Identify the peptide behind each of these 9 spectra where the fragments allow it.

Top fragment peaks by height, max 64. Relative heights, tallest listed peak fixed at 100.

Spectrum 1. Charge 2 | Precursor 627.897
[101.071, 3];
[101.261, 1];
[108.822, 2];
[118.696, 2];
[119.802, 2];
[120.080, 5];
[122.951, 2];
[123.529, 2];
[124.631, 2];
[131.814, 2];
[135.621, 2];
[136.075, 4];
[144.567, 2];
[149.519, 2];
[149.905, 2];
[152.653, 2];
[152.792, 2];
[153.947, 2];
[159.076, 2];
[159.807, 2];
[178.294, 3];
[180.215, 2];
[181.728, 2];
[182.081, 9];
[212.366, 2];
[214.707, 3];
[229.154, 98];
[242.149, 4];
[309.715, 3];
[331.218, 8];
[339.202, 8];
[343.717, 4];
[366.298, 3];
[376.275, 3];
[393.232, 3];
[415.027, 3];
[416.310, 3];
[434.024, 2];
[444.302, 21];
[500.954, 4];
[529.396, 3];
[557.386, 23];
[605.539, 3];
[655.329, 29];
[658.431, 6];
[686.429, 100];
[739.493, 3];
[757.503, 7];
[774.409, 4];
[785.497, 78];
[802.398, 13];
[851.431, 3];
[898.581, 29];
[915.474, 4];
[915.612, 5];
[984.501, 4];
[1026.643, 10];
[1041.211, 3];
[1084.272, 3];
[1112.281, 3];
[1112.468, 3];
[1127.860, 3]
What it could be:
1) (tmt)-TLIEVLQPL	confident
Calculated mass: 1253.7798 Da; Share of listed intensity explained: 70%; Organism: Canis lupus
Ion assignments: {"b4": 686.43, "y2": 229.15, "b5": 785.50, "b6": 898.58, "b3": 557.39, "b2": 444.30, "b7": 1026.64, "y3-H2O": 339.20, "b1": 331.22, "a5": 757.50, "a4": 658.43, "int. LQ": 242.15, "a3": 529.40, "a2": 416.31, "immonium Q": 101.07}

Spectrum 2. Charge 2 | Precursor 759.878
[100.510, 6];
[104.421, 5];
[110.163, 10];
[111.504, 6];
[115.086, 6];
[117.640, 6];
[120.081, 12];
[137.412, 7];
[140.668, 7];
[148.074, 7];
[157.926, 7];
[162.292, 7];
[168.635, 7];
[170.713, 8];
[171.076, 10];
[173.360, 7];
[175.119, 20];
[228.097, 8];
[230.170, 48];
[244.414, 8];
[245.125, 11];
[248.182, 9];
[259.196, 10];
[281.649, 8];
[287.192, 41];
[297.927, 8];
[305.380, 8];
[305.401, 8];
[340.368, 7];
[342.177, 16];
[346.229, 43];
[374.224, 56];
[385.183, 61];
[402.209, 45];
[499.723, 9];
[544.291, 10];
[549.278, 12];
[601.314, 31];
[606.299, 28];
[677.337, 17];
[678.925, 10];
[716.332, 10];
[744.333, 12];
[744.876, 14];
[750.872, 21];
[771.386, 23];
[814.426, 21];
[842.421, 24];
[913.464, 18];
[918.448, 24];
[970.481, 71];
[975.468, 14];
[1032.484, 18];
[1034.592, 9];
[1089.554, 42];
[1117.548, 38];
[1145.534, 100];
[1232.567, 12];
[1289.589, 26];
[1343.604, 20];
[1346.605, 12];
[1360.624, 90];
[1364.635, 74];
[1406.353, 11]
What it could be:
1) (tmt)-GSP(ox)GGP(ox)GAAGFP(ox)GGR	leaning
Ion assignments: {"y13": 1145.53, "b10": 970.48, "y4-NH3": 385.18, "b2": 374.22, "tag ion": 230.17, "y4": 402.21, "a2": 346.23, "a11": 1089.55, "b1": 287.19, "b11": 1117.55, "b5": 601.31, "y6": 606.30, "y10": 918.45, "b8": 842.42, "b7": 771.39, "a8": 814.43, "parent-H2O(2+)": 750.87, "y1": 175.12, "b9": 913.46, "y12": 1032.48, "y7": 677.34, "y11": 975.47, "y14": 1232.57, "y5": 549.28, "immonium F": 120.08, "int. P(ox)G": 171.08, "a1": 259.20, "b4": 544.29, "int. P(ox)GG": 228.10}

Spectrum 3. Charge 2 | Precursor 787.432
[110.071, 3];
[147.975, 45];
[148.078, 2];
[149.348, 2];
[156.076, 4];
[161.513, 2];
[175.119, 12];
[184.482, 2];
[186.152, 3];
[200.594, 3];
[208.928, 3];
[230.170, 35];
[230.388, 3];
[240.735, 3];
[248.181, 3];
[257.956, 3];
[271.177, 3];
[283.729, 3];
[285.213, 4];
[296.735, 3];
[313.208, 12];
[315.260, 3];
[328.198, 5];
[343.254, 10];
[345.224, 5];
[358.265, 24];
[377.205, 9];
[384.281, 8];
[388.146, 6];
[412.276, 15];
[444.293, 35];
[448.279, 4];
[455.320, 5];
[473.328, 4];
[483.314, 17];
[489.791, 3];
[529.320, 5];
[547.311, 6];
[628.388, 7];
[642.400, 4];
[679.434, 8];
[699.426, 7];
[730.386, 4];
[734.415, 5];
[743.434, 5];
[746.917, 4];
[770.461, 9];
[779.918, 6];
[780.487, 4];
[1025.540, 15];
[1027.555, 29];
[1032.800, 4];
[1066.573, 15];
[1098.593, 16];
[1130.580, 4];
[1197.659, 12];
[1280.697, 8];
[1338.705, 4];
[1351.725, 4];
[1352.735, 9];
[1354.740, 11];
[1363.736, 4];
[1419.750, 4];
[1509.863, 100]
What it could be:
1) (tmt)-M(ox)VAPVTGNDVGIR	confident
Calculated mass: 1572.8497 Da; Share of listed intensity explained: 40%
Ion assignments: {"y4": 444.29, "tag ion": 230.17, "y10": 1027.56, "b3-CH4SO": 483.31, "y11": 1098.59, "b2-CH4SO": 412.28, "b9-CH4SO": 1066.57, "y12": 1197.66, "y1": 175.12, "b1": 377.21, "b5-CH4SO": 679.43, "int. TGND": 388.15, "b3": 547.31, "y3-NH3": 328.20, "b5": 743.43, "y3": 345.22, "y7": 730.39, "a2": 448.28, "b9": 1130.58, "b6-CH4SO": 780.49, "y2-NH3": 271.18}

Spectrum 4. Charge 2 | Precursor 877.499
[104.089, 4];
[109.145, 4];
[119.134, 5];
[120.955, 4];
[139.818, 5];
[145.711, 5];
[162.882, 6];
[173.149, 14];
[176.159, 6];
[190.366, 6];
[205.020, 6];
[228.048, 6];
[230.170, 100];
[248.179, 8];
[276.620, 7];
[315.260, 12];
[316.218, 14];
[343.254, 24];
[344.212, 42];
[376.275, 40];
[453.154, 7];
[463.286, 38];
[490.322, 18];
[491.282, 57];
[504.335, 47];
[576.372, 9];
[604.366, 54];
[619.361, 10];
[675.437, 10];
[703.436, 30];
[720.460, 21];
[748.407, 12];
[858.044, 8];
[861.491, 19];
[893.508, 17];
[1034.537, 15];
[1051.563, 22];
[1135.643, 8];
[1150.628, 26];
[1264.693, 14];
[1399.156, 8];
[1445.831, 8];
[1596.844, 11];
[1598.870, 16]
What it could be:
1) (tmt)-NFIVW(kyn)LEDQK(tmt)	fairly confident
Calculated mass: 1752.9816 Da; Share of listed intensity explained: 71%
Ion assignments: {"tag ion": 230.17, "b2": 491.28, "b3": 604.37, "y2": 504.34, "b1": 344.21, "y1": 376.28, "a2": 463.29, "b4": 703.44, "y7": 1150.63, "y6": 1051.56, "y5": 861.49, "b5": 893.51, "y6-NH3": 1034.54, "a1": 316.22, "y4": 748.41, "y3": 619.36, "a4": 675.44, "a3": 576.37, "b7": 1135.64}

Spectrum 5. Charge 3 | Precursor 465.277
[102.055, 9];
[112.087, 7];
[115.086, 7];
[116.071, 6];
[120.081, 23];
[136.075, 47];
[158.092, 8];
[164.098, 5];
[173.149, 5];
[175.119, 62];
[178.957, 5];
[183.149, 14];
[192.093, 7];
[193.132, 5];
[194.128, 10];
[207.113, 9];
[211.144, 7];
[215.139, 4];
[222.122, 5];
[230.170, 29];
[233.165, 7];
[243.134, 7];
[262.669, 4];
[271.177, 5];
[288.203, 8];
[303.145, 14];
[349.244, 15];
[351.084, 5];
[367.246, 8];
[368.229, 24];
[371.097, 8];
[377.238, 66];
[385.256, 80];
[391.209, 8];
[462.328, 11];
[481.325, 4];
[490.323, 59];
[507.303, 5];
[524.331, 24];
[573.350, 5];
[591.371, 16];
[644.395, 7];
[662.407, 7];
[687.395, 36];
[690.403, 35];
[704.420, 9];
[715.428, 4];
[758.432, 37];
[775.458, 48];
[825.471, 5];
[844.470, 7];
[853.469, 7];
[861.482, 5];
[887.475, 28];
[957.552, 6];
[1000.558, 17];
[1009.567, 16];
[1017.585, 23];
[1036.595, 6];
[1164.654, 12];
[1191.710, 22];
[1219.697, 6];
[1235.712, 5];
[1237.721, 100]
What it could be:
1) (tmt)-FLEAYRPIR	confident
Calculated mass: 1392.8081 Da; Share of listed intensity explained: 76%; Organism: Canis lupus
Ion assignments: {"y3": 385.26, "b1": 377.24, "y1": 175.12, "b2": 490.32, "y6": 775.46, "immonium Y": 136.08, "y6-NH3": 758.43, "y5-NH3": 687.40, "b4": 690.40, "tag ion": 230.17, "y7-NH3": 887.48, "y3-NH3": 368.23, "y4-NH3": 524.33, "y8": 1017.59, "immonium F": 120.08, "a8": 1191.71, "y8-NH3": 1000.56, "b6": 1009.57, "a3": 591.37, "a1": 349.24, "int. PI-CO": 183.15, "a2": 462.33, "y5": 704.42, "immonium E": 102.06, "y1-NH3": 158.09, "y3-H2O": 367.25, "int. AYR": 391.21, "y2": 288.20, "int. LE": 243.13, "a4": 662.41, "int. PI": 211.14, "b5": 853.47, "immonium R-NH3": 112.09, "b8": 1219.70, "a5": 825.47, "y3(2+)": 193.13, "y4-NH3(2+)": 262.67, "int. LE-CO": 215.14}

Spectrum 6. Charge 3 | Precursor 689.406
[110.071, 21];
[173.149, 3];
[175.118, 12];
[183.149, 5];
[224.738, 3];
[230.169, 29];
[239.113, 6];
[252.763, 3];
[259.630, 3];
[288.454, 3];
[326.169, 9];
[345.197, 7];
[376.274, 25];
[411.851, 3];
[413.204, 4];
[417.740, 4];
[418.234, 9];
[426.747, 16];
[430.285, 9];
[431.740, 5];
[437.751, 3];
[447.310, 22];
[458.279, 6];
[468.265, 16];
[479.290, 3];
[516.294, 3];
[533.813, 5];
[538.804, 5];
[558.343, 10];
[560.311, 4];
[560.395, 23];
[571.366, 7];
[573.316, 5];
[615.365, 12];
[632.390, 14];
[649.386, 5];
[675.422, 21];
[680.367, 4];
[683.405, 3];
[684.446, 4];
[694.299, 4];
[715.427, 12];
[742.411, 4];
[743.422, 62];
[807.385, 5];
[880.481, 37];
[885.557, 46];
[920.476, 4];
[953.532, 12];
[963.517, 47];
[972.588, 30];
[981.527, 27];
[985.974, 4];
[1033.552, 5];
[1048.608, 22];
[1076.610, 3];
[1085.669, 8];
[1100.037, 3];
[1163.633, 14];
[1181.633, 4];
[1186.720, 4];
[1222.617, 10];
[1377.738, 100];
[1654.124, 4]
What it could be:
1) (tmt)-SIQGQHTISPLDLAK(tmt)	confident
Calculated mass: 2065.1937 Da; Share of listed intensity explained: 61%; Organism: Canis lupus
Ion assignments: {"b5": 743.42, "b7-H2O": 963.52, "y6": 885.56, "b6": 880.48, "y7": 972.59, "tag ion": 230.17, "b7": 981.53, "y1": 376.27, "y3": 560.40, "y2": 447.31, "y4": 675.42, "immonium H": 110.07, "b9-H2O": 1163.63, "b4": 615.37, "a5": 715.43, "a7": 953.53, "b3": 558.34, "int. PLD": 326.17, "b2": 430.29, "y8": 1085.67, "int. HT": 239.11, "b6-H2O(2+)": 431.74, "b8-H2O(2+)": 538.80, "y9": 1186.72, "int. SPLD": 413.20, "parent-H2O(3+)": 683.41, "b8-H2O": 1076.61}

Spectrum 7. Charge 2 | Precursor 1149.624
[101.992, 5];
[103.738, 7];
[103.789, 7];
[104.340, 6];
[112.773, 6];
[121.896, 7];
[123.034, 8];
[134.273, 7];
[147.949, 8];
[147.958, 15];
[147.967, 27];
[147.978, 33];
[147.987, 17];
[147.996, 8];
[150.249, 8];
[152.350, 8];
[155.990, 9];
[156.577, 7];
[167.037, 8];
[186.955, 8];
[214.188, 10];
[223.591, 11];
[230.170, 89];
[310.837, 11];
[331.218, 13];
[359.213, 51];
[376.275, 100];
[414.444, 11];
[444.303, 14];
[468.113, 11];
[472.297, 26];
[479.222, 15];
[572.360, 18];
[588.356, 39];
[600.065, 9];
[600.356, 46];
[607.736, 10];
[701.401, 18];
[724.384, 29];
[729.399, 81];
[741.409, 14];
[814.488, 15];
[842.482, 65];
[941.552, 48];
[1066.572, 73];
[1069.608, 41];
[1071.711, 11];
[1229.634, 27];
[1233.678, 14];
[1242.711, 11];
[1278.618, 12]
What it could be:
1) (tmt)-ELQELVQYPVEH(ox)PDK(tmt)	leaning
Ion assignments: {"y1": 376.28, "tag ion": 230.17, "b4": 729.40, "y7": 1066.57, "b5": 842.48, "b1": 359.21, "b6": 941.55, "b3": 600.36, "b7": 1069.61, "y3": 588.36, "y4-NH3": 724.38, "y8": 1229.63, "b2": 472.30, "a4": 701.40, "a3": 572.36, "a5": 814.49, "int. PVEH(ox)": 479.22, "a2": 444.30, "y4": 741.41, "a1": 331.22}

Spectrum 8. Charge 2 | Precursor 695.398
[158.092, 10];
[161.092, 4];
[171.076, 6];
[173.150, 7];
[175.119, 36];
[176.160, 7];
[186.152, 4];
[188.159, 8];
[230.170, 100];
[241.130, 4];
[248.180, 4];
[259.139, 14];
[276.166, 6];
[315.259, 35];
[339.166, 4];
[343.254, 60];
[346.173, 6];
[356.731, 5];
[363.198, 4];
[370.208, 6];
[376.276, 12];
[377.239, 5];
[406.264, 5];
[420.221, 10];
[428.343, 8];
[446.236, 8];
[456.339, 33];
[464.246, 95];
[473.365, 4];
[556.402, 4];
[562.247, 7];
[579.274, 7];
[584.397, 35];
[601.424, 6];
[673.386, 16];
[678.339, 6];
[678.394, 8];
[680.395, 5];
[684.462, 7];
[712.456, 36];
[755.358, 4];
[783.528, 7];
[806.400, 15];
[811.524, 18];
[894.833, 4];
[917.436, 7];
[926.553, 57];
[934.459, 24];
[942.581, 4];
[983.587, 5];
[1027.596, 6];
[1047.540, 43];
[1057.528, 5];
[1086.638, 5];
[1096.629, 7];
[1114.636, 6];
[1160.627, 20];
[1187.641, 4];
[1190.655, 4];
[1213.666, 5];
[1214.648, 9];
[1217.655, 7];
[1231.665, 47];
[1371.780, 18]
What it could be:
1) (tmt)-LLQQVDTSTR	confident
Calculated mass: 1388.7826 Da; Share of listed intensity explained: 73%
Ion assignments: {"tag ion": 230.17, "y4": 464.25, "b1": 343.25, "b6": 926.55, "y9": 1047.54, "y1": 175.12, "b4": 712.46, "a1": 315.26, "b3": 584.40, "b2": 456.34, "y8": 934.46, "b5": 811.52, "y7": 806.40, "y2-NH3": 259.14, "y1-NH3": 158.09, "a2": 428.34, "y4-H2O": 446.24, "y8-NH3": 917.44, "y5-NH3": 562.25, "y5": 579.27, "a4": 684.46, "b8-H2O": 1096.63, "a5": 783.53, "y2": 276.17, "y6": 678.34, "int. LQQ": 370.21, "b7": 1027.60, "y3-NH3": 346.17, "b8": 1114.64, "a8": 1086.64, "y3": 363.20, "a3": 556.40}

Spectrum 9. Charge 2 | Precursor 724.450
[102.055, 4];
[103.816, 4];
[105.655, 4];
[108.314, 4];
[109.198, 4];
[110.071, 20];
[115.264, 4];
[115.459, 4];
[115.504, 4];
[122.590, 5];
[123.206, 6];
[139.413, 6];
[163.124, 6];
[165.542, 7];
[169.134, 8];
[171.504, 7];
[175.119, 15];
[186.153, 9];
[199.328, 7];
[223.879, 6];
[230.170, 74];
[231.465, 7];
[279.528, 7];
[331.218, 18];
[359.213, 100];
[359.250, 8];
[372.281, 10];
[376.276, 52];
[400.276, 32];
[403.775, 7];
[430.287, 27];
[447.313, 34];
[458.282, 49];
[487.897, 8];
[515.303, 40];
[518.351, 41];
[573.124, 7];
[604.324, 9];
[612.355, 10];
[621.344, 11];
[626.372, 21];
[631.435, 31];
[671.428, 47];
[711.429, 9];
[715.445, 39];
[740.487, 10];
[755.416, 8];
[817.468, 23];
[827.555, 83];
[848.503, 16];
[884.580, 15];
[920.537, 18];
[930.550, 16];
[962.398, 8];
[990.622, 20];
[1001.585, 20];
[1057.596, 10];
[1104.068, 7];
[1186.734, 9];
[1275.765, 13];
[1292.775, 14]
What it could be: no confident match

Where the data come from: Species of origin: Canis lupus familiaris. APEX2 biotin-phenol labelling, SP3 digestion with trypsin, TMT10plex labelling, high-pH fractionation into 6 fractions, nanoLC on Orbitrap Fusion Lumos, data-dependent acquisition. enzyme=trypsin. The measurements were made on Orbitrap Fusion Lumos.